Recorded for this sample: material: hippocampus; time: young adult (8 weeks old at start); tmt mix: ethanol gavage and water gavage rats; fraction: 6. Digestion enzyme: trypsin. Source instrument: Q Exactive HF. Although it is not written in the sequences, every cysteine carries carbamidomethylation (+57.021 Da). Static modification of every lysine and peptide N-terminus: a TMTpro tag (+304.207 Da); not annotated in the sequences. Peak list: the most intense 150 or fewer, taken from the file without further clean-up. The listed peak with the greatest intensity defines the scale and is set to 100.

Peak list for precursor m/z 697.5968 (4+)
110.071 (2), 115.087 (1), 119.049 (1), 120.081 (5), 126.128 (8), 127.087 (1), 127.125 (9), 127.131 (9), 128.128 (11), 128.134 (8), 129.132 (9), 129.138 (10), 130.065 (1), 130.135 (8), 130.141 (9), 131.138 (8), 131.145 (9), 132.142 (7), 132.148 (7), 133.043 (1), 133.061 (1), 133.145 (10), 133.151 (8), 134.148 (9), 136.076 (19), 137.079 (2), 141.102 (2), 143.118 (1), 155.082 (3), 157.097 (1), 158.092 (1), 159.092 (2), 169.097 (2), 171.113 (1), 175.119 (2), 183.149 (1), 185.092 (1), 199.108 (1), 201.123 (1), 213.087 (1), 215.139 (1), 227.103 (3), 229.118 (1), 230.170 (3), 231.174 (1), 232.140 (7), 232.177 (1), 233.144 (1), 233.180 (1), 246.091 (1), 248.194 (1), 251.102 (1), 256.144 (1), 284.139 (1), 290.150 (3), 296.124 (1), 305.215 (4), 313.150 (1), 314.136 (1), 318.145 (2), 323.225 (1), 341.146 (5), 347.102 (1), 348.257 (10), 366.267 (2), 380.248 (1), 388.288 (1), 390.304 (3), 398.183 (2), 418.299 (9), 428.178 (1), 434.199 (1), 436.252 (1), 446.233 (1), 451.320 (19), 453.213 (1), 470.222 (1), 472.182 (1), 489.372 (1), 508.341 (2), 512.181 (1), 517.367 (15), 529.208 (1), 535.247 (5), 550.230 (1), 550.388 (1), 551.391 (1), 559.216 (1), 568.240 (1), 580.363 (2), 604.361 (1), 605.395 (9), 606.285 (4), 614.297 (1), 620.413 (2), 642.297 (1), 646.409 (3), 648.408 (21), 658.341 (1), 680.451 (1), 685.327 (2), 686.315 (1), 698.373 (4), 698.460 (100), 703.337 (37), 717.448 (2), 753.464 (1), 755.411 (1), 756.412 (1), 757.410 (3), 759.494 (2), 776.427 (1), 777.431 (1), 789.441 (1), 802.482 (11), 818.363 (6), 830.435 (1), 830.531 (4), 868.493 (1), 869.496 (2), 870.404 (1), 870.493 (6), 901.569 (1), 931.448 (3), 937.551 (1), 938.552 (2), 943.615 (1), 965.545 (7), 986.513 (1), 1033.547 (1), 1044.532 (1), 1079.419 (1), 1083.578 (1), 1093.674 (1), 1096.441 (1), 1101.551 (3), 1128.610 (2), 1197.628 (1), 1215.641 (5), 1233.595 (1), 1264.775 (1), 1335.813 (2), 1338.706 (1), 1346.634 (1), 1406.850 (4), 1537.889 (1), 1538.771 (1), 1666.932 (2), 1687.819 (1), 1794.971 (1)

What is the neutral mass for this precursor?
In daltons, 2786.358, from (m/z − 1.00728) × 4.

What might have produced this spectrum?
IVMPGYYSPENMGLLDPATSDGR
Conf.: 99%
Other contenders: -

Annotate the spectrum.
703.337: y7; 648.408: b3; 136.076: imm. Y; 517.367: b2; 128.128: tag reporter; 802.482: b5; 129.138: tag reporter; 133.145: tag reporter; 129.132: tag reporter; 418.299: b1; 134.148: tag reporter; 130.141: tag reporter; 127.131: tag reporter; 127.125: tag reporter; 131.145: tag reporter; 128.134: tag reporter; 126.128: tag reporter; 133.151: tag reporter; 130.135: tag reporter; 131.138: tag reporter; 132.148: tag reporter; 965.545: b6; 132.142: tag reporter; 232.140: y2; 818.363: y8; 535.247: y5; 341.146: internal PEN; 1215.641: b8; 606.285: y6; 305.215: intact tag; 931.448: y9; 1101.551: y11; 227.103: internal PE; 155.082: internal PG; 390.304: a1; 1128.610: b7; 137.079: imm. Y 13C; 685.327: y7-H2O; 141.102: internal PA-CO; 169.097: internal PA; 175.119: y1; 318.145: internal PGY; 620.413: a3; 434.199: y4; 1197.628: b8-H2O; 251.102: internal YS; 185.092: internal SP; 199.108: internal PE-CO; 568.240: internal PGYYS; 686.315: y7-NH3; 937.551: a6; 428.178: internal SPEN; 158.092: y1-NH3; 233.144: y2 13C; 1044.532: y10; 157.097: internal SP-CO; 489.372: a2; 229.118: internal LD; 296.124: internal SPE-H2O; 143.118: internal GL-CO; 529.208: internal PENMG; 201.123: internal LD-CO; 246.091: internal NM; 314.136: internal SPE; 127.087: internal PG-CO; 1346.634: y13; 213.087: internal DP; 171.113: internal GL

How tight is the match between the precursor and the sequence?
Using the theoretical m/z of 697.5968, one obtains an error of 0.0 ppm.

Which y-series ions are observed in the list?
y1, y2, y4, y5, y6, y7, y8, y9, y10, y11 and y13.